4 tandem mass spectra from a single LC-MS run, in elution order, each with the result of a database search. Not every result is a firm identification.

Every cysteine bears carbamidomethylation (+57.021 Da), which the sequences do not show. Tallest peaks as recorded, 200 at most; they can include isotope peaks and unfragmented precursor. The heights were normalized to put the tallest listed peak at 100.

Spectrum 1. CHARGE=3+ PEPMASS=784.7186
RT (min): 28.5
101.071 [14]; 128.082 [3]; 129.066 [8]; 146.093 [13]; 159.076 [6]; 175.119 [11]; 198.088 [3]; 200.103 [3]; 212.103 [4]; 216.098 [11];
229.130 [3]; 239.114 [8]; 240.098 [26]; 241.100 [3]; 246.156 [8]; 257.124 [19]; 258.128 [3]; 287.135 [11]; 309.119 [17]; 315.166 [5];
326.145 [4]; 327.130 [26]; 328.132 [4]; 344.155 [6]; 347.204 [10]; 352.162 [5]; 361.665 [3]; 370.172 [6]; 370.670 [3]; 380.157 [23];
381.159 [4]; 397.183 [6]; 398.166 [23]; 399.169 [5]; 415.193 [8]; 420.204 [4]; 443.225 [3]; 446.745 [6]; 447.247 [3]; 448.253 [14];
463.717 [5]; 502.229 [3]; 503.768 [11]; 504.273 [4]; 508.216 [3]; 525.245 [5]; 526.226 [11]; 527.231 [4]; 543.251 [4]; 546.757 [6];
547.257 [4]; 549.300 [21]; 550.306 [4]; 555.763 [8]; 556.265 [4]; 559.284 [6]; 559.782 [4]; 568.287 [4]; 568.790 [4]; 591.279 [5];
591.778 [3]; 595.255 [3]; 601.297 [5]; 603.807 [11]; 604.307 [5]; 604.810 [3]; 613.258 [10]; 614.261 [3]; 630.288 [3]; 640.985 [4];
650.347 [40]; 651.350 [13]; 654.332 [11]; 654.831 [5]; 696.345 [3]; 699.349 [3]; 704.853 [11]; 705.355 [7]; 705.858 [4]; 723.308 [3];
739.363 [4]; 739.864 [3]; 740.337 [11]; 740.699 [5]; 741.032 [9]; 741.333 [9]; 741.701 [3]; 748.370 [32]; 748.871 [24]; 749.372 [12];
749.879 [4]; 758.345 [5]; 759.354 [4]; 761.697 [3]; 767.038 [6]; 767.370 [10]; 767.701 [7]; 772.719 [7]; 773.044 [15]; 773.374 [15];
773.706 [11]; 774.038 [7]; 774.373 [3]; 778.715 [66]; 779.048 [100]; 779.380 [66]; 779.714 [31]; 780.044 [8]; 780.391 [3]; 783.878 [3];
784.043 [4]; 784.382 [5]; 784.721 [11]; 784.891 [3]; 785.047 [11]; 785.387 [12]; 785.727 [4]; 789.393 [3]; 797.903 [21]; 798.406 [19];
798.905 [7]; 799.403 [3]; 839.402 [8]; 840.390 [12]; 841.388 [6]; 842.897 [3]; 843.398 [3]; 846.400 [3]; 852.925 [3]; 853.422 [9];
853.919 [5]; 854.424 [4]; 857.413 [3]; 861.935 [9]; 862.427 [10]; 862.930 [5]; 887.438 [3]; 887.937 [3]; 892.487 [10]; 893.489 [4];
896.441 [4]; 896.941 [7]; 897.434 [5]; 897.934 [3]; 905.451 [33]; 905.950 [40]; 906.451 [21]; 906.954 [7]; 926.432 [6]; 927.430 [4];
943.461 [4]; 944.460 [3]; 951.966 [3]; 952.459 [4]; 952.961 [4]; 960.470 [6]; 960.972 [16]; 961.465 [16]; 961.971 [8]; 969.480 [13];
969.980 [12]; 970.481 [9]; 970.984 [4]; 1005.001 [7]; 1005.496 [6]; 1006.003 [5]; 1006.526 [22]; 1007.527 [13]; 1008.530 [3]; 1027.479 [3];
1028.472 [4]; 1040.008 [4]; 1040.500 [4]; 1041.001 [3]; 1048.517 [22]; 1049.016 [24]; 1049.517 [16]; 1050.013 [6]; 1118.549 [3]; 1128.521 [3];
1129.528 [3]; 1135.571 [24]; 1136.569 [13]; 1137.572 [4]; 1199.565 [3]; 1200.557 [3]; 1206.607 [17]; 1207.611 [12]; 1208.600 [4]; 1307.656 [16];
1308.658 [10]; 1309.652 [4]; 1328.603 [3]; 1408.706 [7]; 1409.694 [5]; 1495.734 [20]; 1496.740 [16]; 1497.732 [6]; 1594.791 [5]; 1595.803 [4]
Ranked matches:
1) QQSAQSQVSTTAEN[Deamidated]KTTTTARL (confidence 90%)
PTMs: deamidation on N14 | Theoretical neutral mass: 2351.1565 Da | Share of listed intensity explained: 70% | Precursor neutral mass: 2351.134 Da
Peak identities: {"101.07": "a1", "159.08": "internal SA", "229.13": "a2", "239.11": "b2-H2O", "240.10": "b2-NH3", "241.10": "b2-NH3 M+1", "257.12": "b2", "258.13": "b2 M+1", "326.15": "b3-H2O", "327.13": "b3-NH3", "328.13": "b3-NH3 M+1", "344.16": "b3", "397.18": "b4-H2O", "398.17": "b4-NH3", "399.17": "b4-NH3 M+1", "415.19": "b4", "503.77": "y9²⁺", "504.27": "y9²⁺ M+1", "525.25": "b5-H2O", "526.23": "b5-NH3", "527.23": "b5-NH3 M+1", "543.25": "b5", "559.28": "y10-H2O²⁺", "559.78": "y10-H2O²⁺ M+1", "568.29": "y10²⁺", "568.79": "y10²⁺ M+1", "603.81": "y11²⁺", "604.31": "y11²⁺ M+1", "604.81": "y11²⁺ M+2", "613.26": "b6-NH3", "614.26": "b6-NH3 M+1", "630.29": "b6", "654.33": "y12²⁺", "654.83": "y12²⁺ M+1", "696.35": "y13-NH3²⁺", "699.35": "y20³⁺", "704.85": "y13²⁺", "705.36": "y13²⁺ M+1", "705.86": "y13²⁺ M+2", "739.36": "y14-H2O²⁺", "739.86": "y14-H2O²⁺ M+1", "740.34": "b7-H2O", "748.37": "y14²⁺", "748.87": "y14²⁺ M+1", "749.37": "y14²⁺ M+2", "749.88": "y14²⁺ M+3", "758.35": "b7", "759.35": "b7 M+1", "778.72": "precursor-H2O³⁺", "779.05": "precursor-H2O³⁺ M+1", "779.38": "precursor-H2O³⁺ M+2", "779.71": "precursor-H2O³⁺ M+3", "784.72": "precursor³⁺", "789.39": "y15-NH3²⁺", "797.90": "y15²⁺", "798.41": "y15²⁺ M+1", "798.91": "y15²⁺ M+2", "799.40": "y15²⁺ M+3", "839.40": "b8-H2O", "840.39": "b8-NH3", "841.39": "b8-NH3 M+1", "852.93": "y16-H2O²⁺", "853.42": "y16-NH3²⁺", "853.92": "y16-NH3²⁺ M+1", "854.42": "y16-NH3²⁺ M+2", "857.41": "b8", "861.94": "y16²⁺", "896.44": "y17-H2O²⁺", "896.94": "y17-NH3²⁺", "897.43": "y17-NH3²⁺ M+1", "897.93": "y17-NH3²⁺ M+2", "905.45": "y17²⁺", "905.95": "y17²⁺ M+1", "906.45": "y17²⁺ M+2", "906.95": "y17²⁺ M+3", "926.43": "b9-H2O", "927.43": "b9-H2O M+1", "960.47": "y18-H2O²⁺", "960.97": "y18-NH3²⁺", "961.47": "y18-NH3²⁺ M+1", "961.97": "y18-NH3²⁺ M+2", "969.48": "y18²⁺", "969.98": "y18²⁺ M+1", "970.48": "y18²⁺ M+2", "970.98": "y18²⁺ M+3", "1005.00": "y19²⁺", "1005.50": "y19²⁺ M+1", "1006.00": "y19²⁺ M+2", "1006.53": "y9", "1007.53": "y9 M+1", "1008.53": "y9 M+2", "1027.48": "b10-H2O", "1028.47": "b10-NH3", "1040.01": "y20-NH3²⁺", "1040.50": "y20-NH3²⁺ M+1", "1041.00": "y20-NH3²⁺ M+2", "1048.52": "y20²⁺", "1049.02": "y20²⁺ M+1", "1049.52": "y20²⁺ M+2", "1050.01": "y20²⁺ M+3", "1118.55": "y10-NH3", "1128.52": "b11-H2O", "1129.53": "b11-H2O M+1", "1135.57": "y10", "1136.57": "y10 M+1", "1137.57": "y10 M+2", "1199.57": "b12-H2O", "1206.61": "y11", "1207.61": "y11 M+1", "1307.66": "y12", "1308.66": "y12 M+1", "1309.65": "y12 M+2", "1328.60": "b13-H2O", "1408.71": "y13", "1495.73": "y14", "1496.74": "y14 M+1", "1497.73": "y14 M+2", "1594.79": "y15", "1595.80": "y15 M+1"}

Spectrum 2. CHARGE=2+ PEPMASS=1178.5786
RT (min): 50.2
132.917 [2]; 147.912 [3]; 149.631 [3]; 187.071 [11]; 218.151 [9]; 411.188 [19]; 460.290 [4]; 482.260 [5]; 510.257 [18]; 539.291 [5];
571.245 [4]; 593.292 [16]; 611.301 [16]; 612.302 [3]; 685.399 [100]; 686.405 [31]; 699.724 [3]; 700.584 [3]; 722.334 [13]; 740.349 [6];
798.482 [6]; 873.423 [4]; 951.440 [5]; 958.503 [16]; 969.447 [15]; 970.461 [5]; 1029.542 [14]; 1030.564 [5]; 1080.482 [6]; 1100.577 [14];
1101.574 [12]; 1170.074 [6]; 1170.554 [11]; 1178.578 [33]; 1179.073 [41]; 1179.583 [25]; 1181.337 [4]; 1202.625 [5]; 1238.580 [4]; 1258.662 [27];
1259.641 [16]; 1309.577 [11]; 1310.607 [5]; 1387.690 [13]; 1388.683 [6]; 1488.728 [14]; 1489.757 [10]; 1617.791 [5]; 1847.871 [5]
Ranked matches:
1) [Gln->pyro-Glu]-QLGEVTEQTEGTAACIPQKAKN (confidence 99%)
PTMs: cyclisation to pyroglutamate on the N-terminus | Theoretical neutral mass: 2355.1376 Da | Share of listed intensity explained: 83% | Precursor neutral mass: 2355.143 Da
Peak identities: {"187.07": "internal GE", "411.19": "b4", "460.29": "y4", "482.26": "a5", "510.26": "b5", "593.29": "b6-H2O", "611.30": "b6", "612.30": "b6 M+1", "685.40": "y6", "686.41": "y6 M+1", "722.33": "b7-H2O", "740.35": "b7", "798.48": "y7", "873.42": "y16²⁺", "951.44": "b9-H2O", "958.50": "y8", "969.45": "b9", "1029.54": "y9", "1080.48": "b10-H2O", "1100.58": "y10", "1101.57": "y10 M+1", "1170.07": "precursor-NH3²⁺", "1178.58": "precursor²⁺", "1179.07": "precursor²⁺ M+1", "1179.58": "precursor²⁺ M+2", "1258.66": "y12", "1309.58": "b13-H2O", "1387.69": "y13", "1388.68": "y13 M+1", "1488.73": "y14"}

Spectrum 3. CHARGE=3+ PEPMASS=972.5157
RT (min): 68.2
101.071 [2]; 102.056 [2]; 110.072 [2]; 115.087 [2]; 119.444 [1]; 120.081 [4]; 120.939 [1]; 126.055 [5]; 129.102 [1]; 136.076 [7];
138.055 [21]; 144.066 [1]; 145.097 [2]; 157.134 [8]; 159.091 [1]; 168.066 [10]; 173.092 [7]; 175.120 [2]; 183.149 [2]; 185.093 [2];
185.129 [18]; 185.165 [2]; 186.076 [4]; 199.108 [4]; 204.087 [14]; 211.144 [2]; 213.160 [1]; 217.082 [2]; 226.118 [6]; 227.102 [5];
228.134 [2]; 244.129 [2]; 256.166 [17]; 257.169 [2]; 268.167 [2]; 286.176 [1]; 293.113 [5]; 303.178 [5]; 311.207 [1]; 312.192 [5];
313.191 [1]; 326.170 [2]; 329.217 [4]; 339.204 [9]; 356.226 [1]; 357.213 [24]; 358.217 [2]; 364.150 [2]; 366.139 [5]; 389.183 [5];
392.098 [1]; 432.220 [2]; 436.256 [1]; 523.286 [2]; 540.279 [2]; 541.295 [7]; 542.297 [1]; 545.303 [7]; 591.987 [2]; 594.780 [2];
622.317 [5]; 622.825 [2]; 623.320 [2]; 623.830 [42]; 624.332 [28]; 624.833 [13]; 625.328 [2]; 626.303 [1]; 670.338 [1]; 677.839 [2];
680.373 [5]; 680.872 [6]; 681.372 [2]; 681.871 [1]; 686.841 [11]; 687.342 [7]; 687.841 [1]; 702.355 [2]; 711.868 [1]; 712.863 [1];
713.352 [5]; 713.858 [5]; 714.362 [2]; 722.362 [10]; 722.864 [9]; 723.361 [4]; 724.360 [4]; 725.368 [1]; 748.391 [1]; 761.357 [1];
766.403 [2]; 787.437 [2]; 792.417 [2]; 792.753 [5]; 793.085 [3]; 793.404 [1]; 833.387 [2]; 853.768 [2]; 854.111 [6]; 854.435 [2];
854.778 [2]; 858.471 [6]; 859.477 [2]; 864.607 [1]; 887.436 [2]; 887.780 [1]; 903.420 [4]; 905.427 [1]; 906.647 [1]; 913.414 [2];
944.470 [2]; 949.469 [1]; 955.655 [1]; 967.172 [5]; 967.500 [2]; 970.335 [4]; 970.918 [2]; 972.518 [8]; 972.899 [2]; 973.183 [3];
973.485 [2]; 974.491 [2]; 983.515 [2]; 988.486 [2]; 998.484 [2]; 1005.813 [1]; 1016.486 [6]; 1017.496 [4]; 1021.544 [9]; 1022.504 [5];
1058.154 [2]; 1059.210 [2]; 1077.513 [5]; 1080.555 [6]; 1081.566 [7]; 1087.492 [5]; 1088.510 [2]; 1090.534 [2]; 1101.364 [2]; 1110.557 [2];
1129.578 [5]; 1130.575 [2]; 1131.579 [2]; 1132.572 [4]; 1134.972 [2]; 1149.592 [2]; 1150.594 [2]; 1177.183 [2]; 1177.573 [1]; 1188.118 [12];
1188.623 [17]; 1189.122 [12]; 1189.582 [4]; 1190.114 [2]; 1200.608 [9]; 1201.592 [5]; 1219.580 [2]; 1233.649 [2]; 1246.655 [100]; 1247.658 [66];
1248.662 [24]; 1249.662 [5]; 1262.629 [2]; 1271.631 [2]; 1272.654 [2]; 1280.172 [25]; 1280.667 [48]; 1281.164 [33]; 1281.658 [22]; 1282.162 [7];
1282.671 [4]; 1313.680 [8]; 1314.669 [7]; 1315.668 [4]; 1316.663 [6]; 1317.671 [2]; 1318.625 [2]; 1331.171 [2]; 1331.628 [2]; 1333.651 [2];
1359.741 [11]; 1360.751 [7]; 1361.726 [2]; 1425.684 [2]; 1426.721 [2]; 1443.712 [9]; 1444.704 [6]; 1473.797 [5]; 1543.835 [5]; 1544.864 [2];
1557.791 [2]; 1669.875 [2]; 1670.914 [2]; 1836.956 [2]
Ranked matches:
1) LAATPSPGASQVYEALLPQ[Deamidated]YAKLEQRI (confidence 85%)
PTMs: deamidation on Q19 | Theoretical neutral mass: 2914.5440 Da | Share of listed intensity explained: 59% | Precursor neutral mass: 2914.525 Da
Peak identities: {"101.07": "Imm-Q", "102.06": "Imm-E", "136.08": "Imm-Y", "157.13": "a2", "185.13": "b2", "226.12": "internal PGA", "244.13": "internal AAT", "256.17": "b3", "257.17": "b3 M+1", "329.22": "a4", "339.20": "b4-H2O", "357.21": "b4", "358.22": "b4 M+1", "364.15": "internal YEA", "436.26": "b5-H2O", "523.29": "b6-H2O", "540.28": "internal PGASQV", "541.30": "b6", "542.30": "b6 M+1", "545.30": "y4", "623.83": "y10²⁺", "624.33": "y10²⁺ M+1", "624.83": "y10²⁺ M+2", "625.33": "y10²⁺ M+3", "680.37": "y11²⁺", "680.87": "y11²⁺ M+1", "681.37": "y11²⁺ M+2", "681.87": "y11²⁺ M+3", "748.39": "b9-H2O", "766.40": "b9", "972.52": "precursor³⁺", "1080.56": "b12", "1081.57": "b12 M+1", "1129.58": "b22²⁺", "1132.57": "y9-NH3", "1188.12": "y21²⁺", "1188.62": "y21²⁺ M+1", "1189.12": "y21²⁺ M+2", "1246.66": "y10", "1247.66": "y10 M+1", "1248.66": "y10 M+2", "1249.66": "y10 M+3", "1280.17": "y23²⁺", "1280.67": "y23²⁺ M+1", "1281.16": "y23²⁺ M+2", "1281.66": "y23²⁺ M+3", "1359.74": "y11", "1360.75": "y11 M+1", "1425.68": "b15-H2O", "1443.71": "b15", "1444.70": "b15 M+1", "1669.88": "b17"}

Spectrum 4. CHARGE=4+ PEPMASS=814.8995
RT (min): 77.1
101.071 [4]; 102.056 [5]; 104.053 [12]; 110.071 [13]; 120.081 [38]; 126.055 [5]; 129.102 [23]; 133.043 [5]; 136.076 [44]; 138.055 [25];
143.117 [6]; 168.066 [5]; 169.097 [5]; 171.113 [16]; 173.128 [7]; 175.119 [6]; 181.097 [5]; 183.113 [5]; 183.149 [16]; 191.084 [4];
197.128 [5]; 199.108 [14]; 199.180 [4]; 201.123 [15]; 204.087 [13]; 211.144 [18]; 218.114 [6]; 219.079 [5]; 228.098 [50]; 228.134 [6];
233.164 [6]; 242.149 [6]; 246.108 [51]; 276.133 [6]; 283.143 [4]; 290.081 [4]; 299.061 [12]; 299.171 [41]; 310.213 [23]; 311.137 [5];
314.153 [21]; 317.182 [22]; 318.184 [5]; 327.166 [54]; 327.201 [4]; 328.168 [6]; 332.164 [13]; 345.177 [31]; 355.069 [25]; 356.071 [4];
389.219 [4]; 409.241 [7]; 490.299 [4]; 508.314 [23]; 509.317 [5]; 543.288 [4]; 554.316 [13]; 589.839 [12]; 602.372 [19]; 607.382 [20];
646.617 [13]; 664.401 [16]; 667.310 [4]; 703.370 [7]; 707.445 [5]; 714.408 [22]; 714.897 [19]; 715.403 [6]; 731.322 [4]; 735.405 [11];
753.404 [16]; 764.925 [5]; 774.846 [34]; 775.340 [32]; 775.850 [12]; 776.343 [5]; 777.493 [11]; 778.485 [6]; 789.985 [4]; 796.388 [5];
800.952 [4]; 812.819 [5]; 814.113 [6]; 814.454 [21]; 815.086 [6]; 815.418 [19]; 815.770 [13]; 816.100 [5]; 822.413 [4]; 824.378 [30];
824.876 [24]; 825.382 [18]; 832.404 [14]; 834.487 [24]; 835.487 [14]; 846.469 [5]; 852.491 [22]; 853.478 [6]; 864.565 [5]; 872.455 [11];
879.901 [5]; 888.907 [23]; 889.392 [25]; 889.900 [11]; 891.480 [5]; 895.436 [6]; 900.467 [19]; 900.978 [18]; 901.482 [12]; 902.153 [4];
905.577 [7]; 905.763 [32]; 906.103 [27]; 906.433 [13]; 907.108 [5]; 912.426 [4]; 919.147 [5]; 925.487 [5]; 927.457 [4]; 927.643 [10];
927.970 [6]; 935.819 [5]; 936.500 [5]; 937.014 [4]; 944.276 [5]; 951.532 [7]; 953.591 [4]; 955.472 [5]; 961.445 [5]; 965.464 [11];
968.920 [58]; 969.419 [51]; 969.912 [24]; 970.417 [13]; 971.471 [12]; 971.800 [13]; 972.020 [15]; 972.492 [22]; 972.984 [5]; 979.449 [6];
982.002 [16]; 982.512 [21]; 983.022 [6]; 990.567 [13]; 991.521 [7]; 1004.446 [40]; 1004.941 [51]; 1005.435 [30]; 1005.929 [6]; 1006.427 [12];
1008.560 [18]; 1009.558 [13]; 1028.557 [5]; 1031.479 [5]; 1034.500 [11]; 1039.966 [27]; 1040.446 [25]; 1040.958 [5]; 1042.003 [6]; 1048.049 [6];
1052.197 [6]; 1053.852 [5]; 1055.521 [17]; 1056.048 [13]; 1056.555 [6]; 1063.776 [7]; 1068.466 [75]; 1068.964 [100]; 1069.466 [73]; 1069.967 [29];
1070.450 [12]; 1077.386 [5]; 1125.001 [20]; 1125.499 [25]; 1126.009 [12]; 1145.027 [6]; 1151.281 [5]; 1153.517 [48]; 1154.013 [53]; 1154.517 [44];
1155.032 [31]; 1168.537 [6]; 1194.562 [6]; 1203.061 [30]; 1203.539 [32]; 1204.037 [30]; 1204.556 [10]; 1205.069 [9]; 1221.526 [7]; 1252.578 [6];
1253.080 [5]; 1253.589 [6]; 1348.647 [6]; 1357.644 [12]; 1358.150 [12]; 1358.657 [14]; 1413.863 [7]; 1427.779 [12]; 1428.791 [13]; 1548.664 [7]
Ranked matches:
1) SGTVPTPLVVGLGAACEVAQQ[Deamidated]EMEYDHKRI (confidence 45%)
2) SGTVPTPLVVGLGAACEVAQ[Deamidated]QEMEYDHKRI (confidence 45%)
Same sequence; the site is what is uncertain.
Precursor neutral mass: 3255.569 Da
Peak identities (best match): {"101.07": "Imm-Q", "104.05": "Imm-M", "110.07": "Imm-H", "133.04": "Imm-C(cam)", "136.08": "Imm-Y", "143.12": "internal GL-CO", "171.11": "internal GL", "173.13": "internal TV-CO", "181.10": "internal PT-H2O", "183.11": "internal TV-H2O", "197.13": "internal VP", "199.11": "internal PT", "201.12": "internal TV", "218.11": "a3", "228.10": "b3-H2O", "228.13": "internal GLG", "242.15": "internal LGA", "246.11": "b3", "327.17": "b4-H2O", "327.20": "internal VGLG", "328.17": "b4-H2O M+1", "345.18": "b4", "409.24": "internal PTPL", "735.41": "b8-H2O", "753.40": "b8", "774.85": "y12²⁺", "824.38": "y13²⁺", "824.88": "y13²⁺ M+1", "825.38": "y13²⁺ M+2", "834.49": "b9-H2O", "835.49": "b9-H2O M+1", "852.49": "b9", "879.90": "y14-H2O²⁺", "888.91": "y14²⁺", "951.53": "b10", "968.92": "y15²⁺", "969.42": "y15²⁺ M+1", "969.91": "y15²⁺ M+2", "970.42": "y15²⁺ M+3", "971.47": "y26³⁺", "971.80": "y26³⁺ M+1", "990.57": "b11-H2O", "1004.45": "y16²⁺", "1004.94": "y16²⁺ M+1", "1005.44": "y16²⁺ M+2", "1005.93": "y16²⁺ M+3", "1008.56": "b11", "1009.56": "b11 M+1", "1039.97": "y17²⁺", "1068.47": "y18²⁺", "1068.96": "y18²⁺ M+1", "1069.47": "y18²⁺ M+2", "1069.97": "y18²⁺ M+3", "1125.00": "y19²⁺", "1125.50": "y19²⁺ M+1", "1126.01": "y19²⁺ M+2", "1145.03": "y20-NH3²⁺", "1153.52": "y20²⁺", "1154.01": "y20²⁺ M+1", "1154.52": "y20²⁺ M+2", "1194.56": "y21-NH3²⁺", "1203.06": "y21²⁺", "1203.54": "y9-NH3", "1252.58": "y22²⁺", "1253.08": "y22²⁺ M+1", "1253.59": "y22²⁺ M+2", "1348.65": "y24-H2O²⁺", "1357.64": "y24²⁺", "1358.15": "y24²⁺ M+1", "1358.66": "y24²⁺ M+2", "1548.66": "y12"}

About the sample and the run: Sample source (organism): Homo sapiens. Experimental condition: strain: Jurkat; extract: K-GG peptide immunoprecipitation; method: SILAC triple labelling (light/medium/heavy), basic reversed-phase fractionation; fraction: basic reversed-phase fraction 4. Peptide fragmentation: HCD.